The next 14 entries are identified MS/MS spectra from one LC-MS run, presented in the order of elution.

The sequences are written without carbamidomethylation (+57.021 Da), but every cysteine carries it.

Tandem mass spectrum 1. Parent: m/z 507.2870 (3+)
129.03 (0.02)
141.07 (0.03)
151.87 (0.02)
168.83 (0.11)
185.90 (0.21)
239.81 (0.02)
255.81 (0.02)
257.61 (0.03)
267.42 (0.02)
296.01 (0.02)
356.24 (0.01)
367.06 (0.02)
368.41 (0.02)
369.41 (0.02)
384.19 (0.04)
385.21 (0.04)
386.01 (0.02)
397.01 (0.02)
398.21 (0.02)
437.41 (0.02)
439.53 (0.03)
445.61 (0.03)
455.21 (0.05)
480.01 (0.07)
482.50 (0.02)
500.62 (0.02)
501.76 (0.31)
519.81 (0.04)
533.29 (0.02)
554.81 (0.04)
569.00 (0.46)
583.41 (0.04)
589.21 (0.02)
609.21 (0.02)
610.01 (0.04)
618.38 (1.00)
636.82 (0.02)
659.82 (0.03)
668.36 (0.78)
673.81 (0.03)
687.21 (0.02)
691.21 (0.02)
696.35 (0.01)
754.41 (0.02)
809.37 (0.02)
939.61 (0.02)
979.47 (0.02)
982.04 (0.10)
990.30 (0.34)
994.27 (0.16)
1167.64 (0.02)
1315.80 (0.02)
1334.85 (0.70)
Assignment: GQVVAKPGSITPHTK - 99%
Modified residues: none; Calculated mass: 1518.8518 Da; Precursor mass error: -8.3 ppm; Backbone bonds with an ion: 7 of 14; Protein's organism: Desulfonema magnum; Order taken from the database: G1-Q2, K6-T11, T14-K15
Peak labels: 618.38 [y12^2+] | 668.36 [y13^2+] | 1334.85 [y13] | 569.00 [y11^2+] | 185.90 [b2] | 168.83 [b2-NH3] | 455.21 [b5] | 385.21 [y3] | 384.19 [b4] | 519.81 [b11^2+] | 533.29 [y10^2+] | 129.03 [y1-H2O] | 636.82 [b13^2+]

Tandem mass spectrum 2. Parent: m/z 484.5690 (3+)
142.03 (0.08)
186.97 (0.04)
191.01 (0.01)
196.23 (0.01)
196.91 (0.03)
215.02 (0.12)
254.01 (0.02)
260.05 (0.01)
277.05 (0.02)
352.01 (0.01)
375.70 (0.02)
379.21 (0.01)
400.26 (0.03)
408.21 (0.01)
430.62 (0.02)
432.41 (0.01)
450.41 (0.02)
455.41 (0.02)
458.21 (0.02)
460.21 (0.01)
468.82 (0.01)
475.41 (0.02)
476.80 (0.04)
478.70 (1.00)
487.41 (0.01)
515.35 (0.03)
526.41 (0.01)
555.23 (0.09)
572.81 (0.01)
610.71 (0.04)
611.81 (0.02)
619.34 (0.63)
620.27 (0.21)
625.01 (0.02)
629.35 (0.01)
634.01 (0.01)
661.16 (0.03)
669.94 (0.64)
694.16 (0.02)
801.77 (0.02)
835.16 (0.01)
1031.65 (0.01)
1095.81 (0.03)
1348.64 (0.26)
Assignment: ITEMNYANDRPK - 99%
Modified residues: none; Calculated mass: 1450.6875 Da; Precursor mass error: -1.6 ppm; Backbone bonds with an ion: 5 of 11; Protein's organism: Desulfonema magnum; Order taken from the database: M4-N8, R10-K12
Peak labels: 478.70 [precursor-H2O^3+] | 669.94 [y11^2+] | 619.34 [y10^2+] | 215.02 [b2] | 555.23 [y9^2+] | 186.97 [a2] | 515.35 [y4] | 400.26 [y3]

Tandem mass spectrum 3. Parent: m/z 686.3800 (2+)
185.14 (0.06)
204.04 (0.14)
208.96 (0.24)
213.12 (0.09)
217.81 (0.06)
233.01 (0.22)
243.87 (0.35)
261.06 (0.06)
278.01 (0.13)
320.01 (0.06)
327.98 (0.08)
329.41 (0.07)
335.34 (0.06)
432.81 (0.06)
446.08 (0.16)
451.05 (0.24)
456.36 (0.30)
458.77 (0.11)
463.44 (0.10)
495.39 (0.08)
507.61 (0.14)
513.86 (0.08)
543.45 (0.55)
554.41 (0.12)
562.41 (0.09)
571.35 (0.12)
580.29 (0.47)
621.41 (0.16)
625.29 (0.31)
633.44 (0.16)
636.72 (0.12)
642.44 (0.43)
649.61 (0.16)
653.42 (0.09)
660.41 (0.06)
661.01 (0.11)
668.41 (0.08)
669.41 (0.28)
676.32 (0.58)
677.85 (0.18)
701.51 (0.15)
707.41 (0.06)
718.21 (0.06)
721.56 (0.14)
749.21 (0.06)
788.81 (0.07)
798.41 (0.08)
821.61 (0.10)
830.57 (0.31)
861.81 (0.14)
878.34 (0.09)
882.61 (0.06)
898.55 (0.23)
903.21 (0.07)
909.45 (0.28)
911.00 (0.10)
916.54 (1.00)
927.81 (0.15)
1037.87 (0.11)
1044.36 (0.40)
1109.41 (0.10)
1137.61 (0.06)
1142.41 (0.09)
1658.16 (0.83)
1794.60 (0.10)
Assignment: LVDKSPVAVQMGK - 99%
Modified residues: none; Calculated mass: 1370.7592 Da; Precursor mass error: -10.0 ppm; Backbone bonds with an ion: 9 of 12; Protein's organism: Desulfonema magnum; Order taken from the database: L1-V2, P6-V7, G12-K13
Peak labels: 916.54 [y9] | 543.45 [b5] | 580.29 [y11^2+] | 1044.36 [y10] | 456.36 [b4] | 909.45 [b9] | 898.55 [y9-H2O] | 633.44 [y6] | 204.04 [y2] | 721.56 [b7-H2O] | 571.35 [y11-H2O^2+] | 1037.87 [b10] | 458.77 [y9^2+] | 463.44 [y4] | 213.12 [b2] | 562.41 [y5] | 513.86 [y10-H2O^2+] | 185.14 [a2] | 335.34 [y3]

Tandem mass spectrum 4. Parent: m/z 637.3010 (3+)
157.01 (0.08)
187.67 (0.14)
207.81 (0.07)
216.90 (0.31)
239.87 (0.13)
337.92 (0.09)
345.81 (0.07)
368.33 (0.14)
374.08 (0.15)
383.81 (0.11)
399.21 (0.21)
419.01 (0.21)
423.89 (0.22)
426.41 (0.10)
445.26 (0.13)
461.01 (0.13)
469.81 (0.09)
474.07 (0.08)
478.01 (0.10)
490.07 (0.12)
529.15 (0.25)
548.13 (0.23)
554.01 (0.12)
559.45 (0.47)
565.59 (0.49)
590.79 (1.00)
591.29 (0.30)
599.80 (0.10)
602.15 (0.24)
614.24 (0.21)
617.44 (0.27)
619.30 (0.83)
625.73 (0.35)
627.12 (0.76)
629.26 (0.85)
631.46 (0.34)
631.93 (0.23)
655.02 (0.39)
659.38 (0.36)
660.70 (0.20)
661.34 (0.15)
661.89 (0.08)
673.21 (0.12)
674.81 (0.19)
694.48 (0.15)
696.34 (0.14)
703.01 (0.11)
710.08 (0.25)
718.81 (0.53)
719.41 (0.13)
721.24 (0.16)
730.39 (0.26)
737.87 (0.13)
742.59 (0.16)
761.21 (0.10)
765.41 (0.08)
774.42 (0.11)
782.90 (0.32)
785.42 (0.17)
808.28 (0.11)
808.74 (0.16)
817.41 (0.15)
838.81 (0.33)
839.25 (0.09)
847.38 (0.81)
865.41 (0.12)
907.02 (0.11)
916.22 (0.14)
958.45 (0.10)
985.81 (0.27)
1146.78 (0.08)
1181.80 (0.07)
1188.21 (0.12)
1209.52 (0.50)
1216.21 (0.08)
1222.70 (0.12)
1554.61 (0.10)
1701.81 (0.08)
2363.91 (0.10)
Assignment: SEEQQKPQFNENLYR - 99%
Modified residues: none; Calculated mass: 1908.8966 Da; Precursor mass error: -8.1 ppm; Backbone bonds with an ion: 9 of 14; Protein's organism: Desulfonema magnum; Order taken from the database: S1-E2, P7-F9, N12-L13, Y14-R15
Peak labels: 590.79 [y9^2+] | 847.38 [y13^2+] | 718.81 [y11^2+] | 565.59 [y13^3+ or y4] | 655.02 [y10^2+] | 631.46 [precursor-H2O^3+] | 782.90 [y12^2+] | 216.90 [b2] | 730.39 [b6 or b12^2+] | 710.08 [y11-H2O^2+] | 602.15 [b5] | 548.13 [y4-NH3] | 721.24 [b12-H2O^2+] | 694.48 [y5] | 673.21 [b11^2+] | 808.28 [y6] | 1554.61 [b13-H2O] | 599.80 [b10-H2O^2+] | 478.01 [b8^2+ or y7^2+] | 337.92 [y2] | 157.01 [y1-H2O] | 474.07 [b4] | 345.81 [b3]

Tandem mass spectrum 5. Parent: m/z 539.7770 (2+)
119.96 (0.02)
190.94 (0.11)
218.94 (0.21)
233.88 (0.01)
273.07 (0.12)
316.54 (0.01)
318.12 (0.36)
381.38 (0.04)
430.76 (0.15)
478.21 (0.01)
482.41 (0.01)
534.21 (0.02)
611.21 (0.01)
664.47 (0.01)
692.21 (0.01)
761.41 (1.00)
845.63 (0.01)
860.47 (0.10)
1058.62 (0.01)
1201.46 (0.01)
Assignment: AFVPSVDESK - 99%
Modified residues: none; Calculated mass: 1077.5342 Da; Precursor mass error: +4.8 ppm; Backbone bonds with an ion: 3 of 9; Protein's organism: Desulfonema magnum; Order taken from the database: A1-F2, P4-V6, D7-K10
Peak labels: 761.41 [y7] | 318.12 [b3] | 218.94 [b2] | 430.76 [y8^2+] | 190.94 [a2] | 860.47 [y8] | 381.38 [y7^2+] | 478.21 [y4]

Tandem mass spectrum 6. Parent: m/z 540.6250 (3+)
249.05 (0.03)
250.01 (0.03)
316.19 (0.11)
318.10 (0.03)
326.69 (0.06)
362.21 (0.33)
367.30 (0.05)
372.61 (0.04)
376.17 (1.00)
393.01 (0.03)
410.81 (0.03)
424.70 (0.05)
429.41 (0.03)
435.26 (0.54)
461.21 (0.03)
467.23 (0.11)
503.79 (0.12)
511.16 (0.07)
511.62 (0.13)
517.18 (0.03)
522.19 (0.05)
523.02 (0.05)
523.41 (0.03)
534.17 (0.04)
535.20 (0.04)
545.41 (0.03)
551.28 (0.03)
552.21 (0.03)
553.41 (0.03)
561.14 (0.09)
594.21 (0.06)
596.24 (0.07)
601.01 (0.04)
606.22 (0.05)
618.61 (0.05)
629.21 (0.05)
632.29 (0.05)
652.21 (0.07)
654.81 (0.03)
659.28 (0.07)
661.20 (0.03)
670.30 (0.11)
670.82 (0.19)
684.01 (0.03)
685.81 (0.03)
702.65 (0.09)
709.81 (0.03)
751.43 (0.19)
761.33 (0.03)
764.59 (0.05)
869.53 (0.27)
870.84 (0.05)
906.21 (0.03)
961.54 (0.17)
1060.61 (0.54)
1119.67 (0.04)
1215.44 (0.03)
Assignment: VTHGCPVPIVMAGGPK - 99%
Modified residues: only the fixed ones; Calculated mass: 1618.8324 Da; Precursor mass error: +12.8 ppm; Backbone bonds with an ion: 6 of 15; Protein's organism: Desulfonema magnum; Order taken from the database: V1-P6, A12-K16
Peak labels: 376.17 [b7^2+] | 435.26 [y9^2+] | 1060.61 [b10] | 869.53 [y9] | 751.43 [b7] | 961.54 [b9] | 326.69 [b6^2+] | 424.70 [b8^2+] | 429.41 [y5]

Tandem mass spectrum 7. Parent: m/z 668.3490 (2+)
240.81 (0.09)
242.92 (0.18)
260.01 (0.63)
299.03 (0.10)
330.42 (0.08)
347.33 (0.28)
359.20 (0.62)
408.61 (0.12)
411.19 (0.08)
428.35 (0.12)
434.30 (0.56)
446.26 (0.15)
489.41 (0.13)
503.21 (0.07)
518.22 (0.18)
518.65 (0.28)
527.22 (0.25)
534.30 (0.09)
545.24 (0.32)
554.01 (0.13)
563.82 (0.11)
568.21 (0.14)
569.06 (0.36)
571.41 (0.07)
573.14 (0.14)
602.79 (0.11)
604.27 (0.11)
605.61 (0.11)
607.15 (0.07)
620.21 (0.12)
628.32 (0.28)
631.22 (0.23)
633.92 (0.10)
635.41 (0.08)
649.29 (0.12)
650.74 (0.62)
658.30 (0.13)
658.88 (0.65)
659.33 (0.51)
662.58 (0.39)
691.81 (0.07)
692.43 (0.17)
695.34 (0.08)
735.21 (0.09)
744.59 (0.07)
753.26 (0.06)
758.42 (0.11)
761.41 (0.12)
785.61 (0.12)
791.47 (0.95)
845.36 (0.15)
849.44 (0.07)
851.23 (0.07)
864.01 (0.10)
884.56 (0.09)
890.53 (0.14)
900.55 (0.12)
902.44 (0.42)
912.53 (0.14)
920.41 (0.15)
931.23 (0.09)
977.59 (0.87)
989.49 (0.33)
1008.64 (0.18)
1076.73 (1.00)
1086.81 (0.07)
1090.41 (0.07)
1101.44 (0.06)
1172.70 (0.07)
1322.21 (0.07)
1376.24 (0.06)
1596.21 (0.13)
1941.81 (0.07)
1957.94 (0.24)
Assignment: MQVSVEEVSTVK - 99%
Modified residues: none; Calculated mass: 1334.6752 Da; Precursor mass error: +6.2 ppm; Backbone bonds with an ion: 9 of 11; Protein's organism: Desulfonema magnum; Order taken from the database: E7-V8, V11-K12
Peak labels: 1076.73 [y10] | 791.47 [y7] | 977.59 [y9] | 658.88 [precursor-H2O^2+] | 260.01 [b2] | 359.20 [b3] | 434.30 [y4] | 902.44 [b8] | 662.58 [y6] | 989.49 [b9] | 545.24 [b5] | 347.33 [y3] | 527.22 [b5-H2O] | 446.26 [b4] | 890.53 [y8] | 489.41 [y9^2+] | 428.35 [b4-H2O] | 602.79 [y11^2+] | 884.56 [b8-H2O] | 1172.70 [b11-NH3] | 1090.41 [b10]

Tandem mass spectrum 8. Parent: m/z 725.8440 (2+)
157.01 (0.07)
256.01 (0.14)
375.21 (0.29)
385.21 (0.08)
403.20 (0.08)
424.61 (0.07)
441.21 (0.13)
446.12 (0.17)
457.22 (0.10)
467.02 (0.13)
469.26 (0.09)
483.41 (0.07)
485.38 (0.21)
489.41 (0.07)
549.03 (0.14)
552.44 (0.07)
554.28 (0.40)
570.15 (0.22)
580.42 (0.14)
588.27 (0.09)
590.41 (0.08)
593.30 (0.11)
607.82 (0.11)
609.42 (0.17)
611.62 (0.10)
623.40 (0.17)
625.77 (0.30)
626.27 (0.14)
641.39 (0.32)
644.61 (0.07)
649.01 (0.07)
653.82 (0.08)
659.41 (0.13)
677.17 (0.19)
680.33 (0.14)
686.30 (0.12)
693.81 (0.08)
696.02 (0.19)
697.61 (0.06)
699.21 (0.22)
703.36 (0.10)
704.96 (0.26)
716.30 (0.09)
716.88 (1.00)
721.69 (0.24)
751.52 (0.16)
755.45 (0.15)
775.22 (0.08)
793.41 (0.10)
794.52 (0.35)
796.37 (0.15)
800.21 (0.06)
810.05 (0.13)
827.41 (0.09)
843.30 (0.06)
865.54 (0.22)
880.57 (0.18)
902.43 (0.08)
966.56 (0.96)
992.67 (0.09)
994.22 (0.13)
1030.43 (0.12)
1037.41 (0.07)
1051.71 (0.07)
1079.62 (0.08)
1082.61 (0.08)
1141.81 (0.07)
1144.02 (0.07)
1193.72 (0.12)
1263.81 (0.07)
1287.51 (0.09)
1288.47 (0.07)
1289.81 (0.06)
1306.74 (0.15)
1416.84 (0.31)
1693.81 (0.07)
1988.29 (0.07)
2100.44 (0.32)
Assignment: LADNAPDLSPM(ox)YK - 95%
Modified residues: oxidation on M11; Calculated mass: 1449.6810 Da; Precursor mass error: -5.2 ppm; Backbone bonds with an ion: 7 of 12; Protein's organism: Desulfonema magnum; Order taken from the database: L1-N4, P6-D7, Y12-K13
Peak labels: 716.88 [precursor-H2O^2+] | 966.56 [y8] | 554.28 [y4] | 641.39 [y5] | 485.38 [b5] | 880.57 [b9-NH3] | 623.40 [y5-H2O] | 680.33 [b7-NH3] | 793.41 [b8-NH3] | 457.22 [y3] | 1287.51 [b12-NH3] | 157.01 [a2] | 1288.47 [b12-NH3 M+1] | 1141.81 [b11] | 1037.41 [y9] | 697.61 [b7]

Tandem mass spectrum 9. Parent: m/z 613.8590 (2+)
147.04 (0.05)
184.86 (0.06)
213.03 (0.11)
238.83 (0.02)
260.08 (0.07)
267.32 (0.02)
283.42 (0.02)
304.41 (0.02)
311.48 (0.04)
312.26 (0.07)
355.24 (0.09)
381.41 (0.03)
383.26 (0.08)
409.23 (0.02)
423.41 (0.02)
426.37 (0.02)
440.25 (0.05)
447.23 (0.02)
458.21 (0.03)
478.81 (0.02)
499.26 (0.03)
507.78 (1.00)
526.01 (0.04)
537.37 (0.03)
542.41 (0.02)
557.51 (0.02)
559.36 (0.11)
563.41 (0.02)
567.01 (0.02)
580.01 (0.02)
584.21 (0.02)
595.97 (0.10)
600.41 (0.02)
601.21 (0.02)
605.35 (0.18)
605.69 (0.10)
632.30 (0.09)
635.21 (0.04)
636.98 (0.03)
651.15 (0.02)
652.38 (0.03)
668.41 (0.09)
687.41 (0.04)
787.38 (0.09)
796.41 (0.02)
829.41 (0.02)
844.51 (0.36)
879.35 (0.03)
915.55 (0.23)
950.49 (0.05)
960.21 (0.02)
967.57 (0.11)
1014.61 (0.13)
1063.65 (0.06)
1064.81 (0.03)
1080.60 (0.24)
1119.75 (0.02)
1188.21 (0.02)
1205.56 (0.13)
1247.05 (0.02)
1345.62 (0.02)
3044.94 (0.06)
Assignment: LVVAGNNPMAIK - 99%
Modified residues: none; Calculated mass: 1225.6853 Da; Precursor mass error: +14.8 ppm; Backbone bonds with an ion: 7 of 11; Protein's organism: Desulfonema magnum; Order taken from the database: L1-V2, P8-A10
Peak labels: 507.78 [y10^2+] | 844.51 [y8] | 1080.60 [b11] | 915.55 [y9] | 1014.61 [y10] | 559.36 [y5] | 213.03 [b2] | 967.57 [b10] | 605.69 [precursor-NH3^2+] | 355.24 [a4] | 668.41 [b7] | 787.38 [y7] | 383.26 [b4] | 312.26 [b3] | 260.08 [y2] | 1063.65 [b11-NH3] | 147.04 [y1] | 950.49 [b10-NH3] | 440.25 [b5] | 537.37 [b6-NH3] | 458.21 [y9^2+] | 1064.81 [b11-NH3 M+1] | 879.35 [b9-NH3] | 651.15 [b7-NH3] | 542.41 [y5-NH3]

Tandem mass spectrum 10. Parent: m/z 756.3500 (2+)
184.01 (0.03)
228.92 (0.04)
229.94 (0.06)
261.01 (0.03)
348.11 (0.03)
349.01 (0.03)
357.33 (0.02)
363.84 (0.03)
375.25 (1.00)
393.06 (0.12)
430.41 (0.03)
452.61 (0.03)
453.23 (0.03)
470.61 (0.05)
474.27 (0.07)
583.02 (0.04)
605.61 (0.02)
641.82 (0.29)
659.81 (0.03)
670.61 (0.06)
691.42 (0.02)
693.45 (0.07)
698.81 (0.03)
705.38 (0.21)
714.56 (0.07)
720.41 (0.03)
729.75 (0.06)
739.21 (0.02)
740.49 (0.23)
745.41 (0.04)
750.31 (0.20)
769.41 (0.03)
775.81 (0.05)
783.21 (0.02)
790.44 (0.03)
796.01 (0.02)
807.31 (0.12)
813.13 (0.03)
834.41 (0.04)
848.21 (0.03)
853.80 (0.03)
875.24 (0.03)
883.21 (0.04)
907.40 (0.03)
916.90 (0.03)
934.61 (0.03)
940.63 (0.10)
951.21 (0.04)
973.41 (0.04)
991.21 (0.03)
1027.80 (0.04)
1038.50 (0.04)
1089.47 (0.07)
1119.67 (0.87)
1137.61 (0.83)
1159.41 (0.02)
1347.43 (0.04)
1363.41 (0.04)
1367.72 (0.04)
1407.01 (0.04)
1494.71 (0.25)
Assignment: DNYPFGLCAVPMK - 99%
Modified residues: only the fixed ones; Calculated mass: 1510.6949 Da; Precursor mass error: -6.2 ppm; Backbone bonds with an ion: 6 of 12; Protein's organism: Desulfonema magnum; Order taken from the database: P4-L7, C8-A9, P11-K13
Peak labels: 375.25 [y3] | 1119.67 [y10] | 1137.61 [b10] | 641.82 [y11^2+] | 705.38 [y6] | 393.06 [b3] | 807.31 [b7] | 474.27 [y4] | 229.94 [b2] | 1038.50 [b9] | 698.81 [y12^2+] | 790.44 [b7-NH3] | 357.33 [y3-H2O]

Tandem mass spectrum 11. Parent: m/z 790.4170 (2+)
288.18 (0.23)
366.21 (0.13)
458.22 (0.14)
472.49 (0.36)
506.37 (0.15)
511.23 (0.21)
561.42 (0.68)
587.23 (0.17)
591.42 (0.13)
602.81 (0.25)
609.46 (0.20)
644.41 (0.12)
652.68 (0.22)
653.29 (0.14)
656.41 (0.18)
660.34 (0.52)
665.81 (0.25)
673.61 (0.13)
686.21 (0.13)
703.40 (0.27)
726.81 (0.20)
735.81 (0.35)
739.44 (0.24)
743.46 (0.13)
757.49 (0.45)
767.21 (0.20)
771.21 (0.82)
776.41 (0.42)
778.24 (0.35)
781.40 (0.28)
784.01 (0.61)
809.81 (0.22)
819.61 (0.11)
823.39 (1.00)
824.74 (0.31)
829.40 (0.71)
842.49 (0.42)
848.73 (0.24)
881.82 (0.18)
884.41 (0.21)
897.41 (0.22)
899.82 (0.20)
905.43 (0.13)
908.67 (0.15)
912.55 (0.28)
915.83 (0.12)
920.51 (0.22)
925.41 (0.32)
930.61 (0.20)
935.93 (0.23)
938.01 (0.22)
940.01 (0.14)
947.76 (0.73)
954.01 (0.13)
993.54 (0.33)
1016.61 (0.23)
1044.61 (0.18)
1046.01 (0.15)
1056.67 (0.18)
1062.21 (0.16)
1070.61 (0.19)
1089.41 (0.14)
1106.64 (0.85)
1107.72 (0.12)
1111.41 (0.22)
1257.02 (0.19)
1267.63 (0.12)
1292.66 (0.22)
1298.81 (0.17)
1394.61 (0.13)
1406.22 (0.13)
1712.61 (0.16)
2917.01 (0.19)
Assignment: TGEVAEGLYVSWIR - 99%
Modified residues: none; Calculated mass: 1578.8042 Da; Precursor mass error: +9.6 ppm; Backbone bonds with an ion: 7 of 13; Protein's organism: Desulfonema magnum; Order taken from the database: T1-A5, W12-R14
Peak labels: 823.39 [y6] | 1106.64 [b11] | 561.42 [y4] | 660.34 [y5] | 757.49 [b8] | 993.54 [y8] | 781.40 [precursor-H2O^2+] | 739.44 [b8-H2O] | 288.18 [b3 or y2] | 1292.66 [y11 or b12] | 920.51 [b9] | 587.23 [b6] | 458.22 [b5] | 644.41 [b7] | 1107.72 [b11 M+1]

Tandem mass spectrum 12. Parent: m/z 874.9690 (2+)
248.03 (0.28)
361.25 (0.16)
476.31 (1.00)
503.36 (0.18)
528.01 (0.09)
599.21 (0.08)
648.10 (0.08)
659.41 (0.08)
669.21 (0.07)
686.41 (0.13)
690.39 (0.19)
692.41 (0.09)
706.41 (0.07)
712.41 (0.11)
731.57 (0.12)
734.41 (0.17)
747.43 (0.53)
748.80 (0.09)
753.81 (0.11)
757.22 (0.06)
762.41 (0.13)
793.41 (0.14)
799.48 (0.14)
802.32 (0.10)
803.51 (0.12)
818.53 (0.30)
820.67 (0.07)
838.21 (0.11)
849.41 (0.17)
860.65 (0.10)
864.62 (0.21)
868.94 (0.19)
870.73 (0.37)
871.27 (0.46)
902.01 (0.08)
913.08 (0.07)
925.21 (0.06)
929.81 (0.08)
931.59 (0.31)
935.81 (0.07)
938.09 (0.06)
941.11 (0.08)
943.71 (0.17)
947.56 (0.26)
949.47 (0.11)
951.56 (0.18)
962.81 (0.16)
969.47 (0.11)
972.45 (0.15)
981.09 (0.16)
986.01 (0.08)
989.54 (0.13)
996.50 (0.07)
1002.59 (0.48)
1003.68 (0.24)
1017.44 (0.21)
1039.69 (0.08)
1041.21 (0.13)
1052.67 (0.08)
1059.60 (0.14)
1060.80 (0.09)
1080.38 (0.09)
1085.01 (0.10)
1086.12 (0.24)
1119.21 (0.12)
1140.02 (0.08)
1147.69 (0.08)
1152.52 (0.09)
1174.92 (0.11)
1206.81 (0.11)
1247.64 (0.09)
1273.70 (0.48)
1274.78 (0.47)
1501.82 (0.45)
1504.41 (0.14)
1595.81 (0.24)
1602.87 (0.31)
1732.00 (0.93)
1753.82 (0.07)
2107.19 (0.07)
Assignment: FLEIVEAEAGDVDITK - 99%
Modified residues: none; Calculated mass: 1747.8880 Da; Precursor mass error: +20.3 ppm; Backbone bonds with an ion: 11 of 15; Protein's organism: Desulfonema magnum; Order taken from the database: F1-I4, D11-V12
Peak labels: 476.31 [y4] | 747.43 [y7] | 1273.70 [b12] | 1002.59 [b9] | 1274.78 [b12 M+1] | 1501.82 [b14] | 1602.87 [b15] | 931.59 [b8] | 818.53 [y8] | 947.56 [y9] | 1003.68 [b9 M+1] | 690.39 [y6] | 503.36 [b4] | 361.25 [y3] | 1059.60 [b10] | 731.57 [b6] | 1060.80 [b10 M+1] | 1147.69 [y11]

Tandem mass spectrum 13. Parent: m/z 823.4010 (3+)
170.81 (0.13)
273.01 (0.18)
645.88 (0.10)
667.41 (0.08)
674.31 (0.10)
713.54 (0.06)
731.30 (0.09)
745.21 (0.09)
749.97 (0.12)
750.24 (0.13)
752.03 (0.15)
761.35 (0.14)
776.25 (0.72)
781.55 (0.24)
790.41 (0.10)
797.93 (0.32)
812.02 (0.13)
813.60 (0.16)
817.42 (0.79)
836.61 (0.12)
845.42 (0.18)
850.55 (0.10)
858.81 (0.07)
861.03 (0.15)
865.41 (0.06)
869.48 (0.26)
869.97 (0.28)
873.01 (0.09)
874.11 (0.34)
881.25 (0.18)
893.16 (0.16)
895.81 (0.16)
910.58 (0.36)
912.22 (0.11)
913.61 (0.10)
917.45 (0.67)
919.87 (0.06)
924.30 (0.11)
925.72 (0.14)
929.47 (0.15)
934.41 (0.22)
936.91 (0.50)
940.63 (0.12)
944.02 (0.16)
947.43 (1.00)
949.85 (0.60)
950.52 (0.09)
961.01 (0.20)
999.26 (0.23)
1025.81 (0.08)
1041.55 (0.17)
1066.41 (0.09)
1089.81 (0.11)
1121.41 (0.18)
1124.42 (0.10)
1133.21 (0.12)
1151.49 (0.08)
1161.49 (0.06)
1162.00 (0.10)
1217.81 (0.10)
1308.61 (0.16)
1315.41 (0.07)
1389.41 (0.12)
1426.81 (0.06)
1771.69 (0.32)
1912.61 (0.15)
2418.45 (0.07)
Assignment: LCSGEALWGFGLTEPTAGSDAGGSK - 90%
Modified residues: only the fixed ones; Calculated mass: 2467.1326 Da; Precursor mass error: +19.7 ppm; Backbone bonds with an ion: 11 of 24; Protein's organism: Desulfonema magnum; Order taken from the database: L1-A6, G9-F10, L12-E14, T16-A17, S19-G22, G23-S24
Peak labels: 947.43 [y11] | 817.42 [precursor-H2O^3+] | 776.25 [y17^2+] | 917.45 [b8] | 869.48 [y18^2+] | 273.01 [y3-H2O] | 1121.41 [b10] | 895.81 [b17^2+] | 929.47 [y11-H2O] | 925.72 [y19^2+] | 761.35 [b14^2+] | 1089.81 [b22^2+] | 924.30 [b18^2+] | 850.55 [y10] | 674.31 [y15^2+] | 1162.00 [b24^2+] | 645.88 [y14^2+] | 731.30 [b7] | 1025.81 [b20^2+ or y21^2+] | 713.54 [b7-H2O]

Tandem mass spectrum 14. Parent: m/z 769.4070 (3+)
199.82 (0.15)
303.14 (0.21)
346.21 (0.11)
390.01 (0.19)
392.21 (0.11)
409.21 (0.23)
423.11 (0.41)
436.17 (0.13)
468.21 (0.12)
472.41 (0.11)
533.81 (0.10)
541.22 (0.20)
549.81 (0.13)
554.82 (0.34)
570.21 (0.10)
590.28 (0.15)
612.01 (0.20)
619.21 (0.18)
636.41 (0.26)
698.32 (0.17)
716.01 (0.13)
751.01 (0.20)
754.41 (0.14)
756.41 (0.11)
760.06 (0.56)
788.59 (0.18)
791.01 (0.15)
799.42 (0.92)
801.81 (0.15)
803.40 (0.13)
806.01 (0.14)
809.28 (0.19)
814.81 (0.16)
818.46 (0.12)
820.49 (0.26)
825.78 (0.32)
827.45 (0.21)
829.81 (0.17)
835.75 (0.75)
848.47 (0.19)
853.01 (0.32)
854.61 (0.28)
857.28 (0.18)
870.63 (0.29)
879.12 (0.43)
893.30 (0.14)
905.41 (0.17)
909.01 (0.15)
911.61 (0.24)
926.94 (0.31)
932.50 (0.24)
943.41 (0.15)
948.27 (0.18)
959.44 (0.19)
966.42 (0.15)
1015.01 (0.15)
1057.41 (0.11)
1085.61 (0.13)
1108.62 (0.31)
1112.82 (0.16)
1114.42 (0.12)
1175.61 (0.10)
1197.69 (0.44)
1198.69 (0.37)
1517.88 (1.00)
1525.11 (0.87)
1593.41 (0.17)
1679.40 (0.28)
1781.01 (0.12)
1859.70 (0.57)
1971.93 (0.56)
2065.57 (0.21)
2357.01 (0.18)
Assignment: IEFPNTGYYLPVIYSLTGMK - 90%
Modified residues: none; Calculated mass: 2305.1704 Da; Precursor mass error: +12.4 ppm; Backbone bonds with an ion: 11 of 19; Protein's organism: Desulfonema magnum; Order taken from the database: I1-F3, P4-T6, G7-Y9, P11-V12, M19-K20
Peak labels: 799.42 [y7] | 835.75 [b14^2+] | 1971.93 [b17] | 879.12 [b15^2+] | 554.82 [y10^2+] | 1108.62 [y10] | 926.94 [b16-H2O^2+] | 870.63 [b15-H2O^2+] | 636.41 [y6] | 959.44 [y17^2+] | 390.01 [b3] | 698.32 [b12^2+] | 905.41 [b8-NH3] | 1015.01 [b18^2+] | 754.41 [b13^2+] | 1085.61 [b9] | 436.17 [y4] | 803.40 [y14^2+]

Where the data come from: Sample organism: Desulfonema magnum str. Montpellier. Proteins were digested with trypsin. Analysis was carried out on Bruker Daltonics amaZon series. Fragment m/z values are accurate only to about 0.5.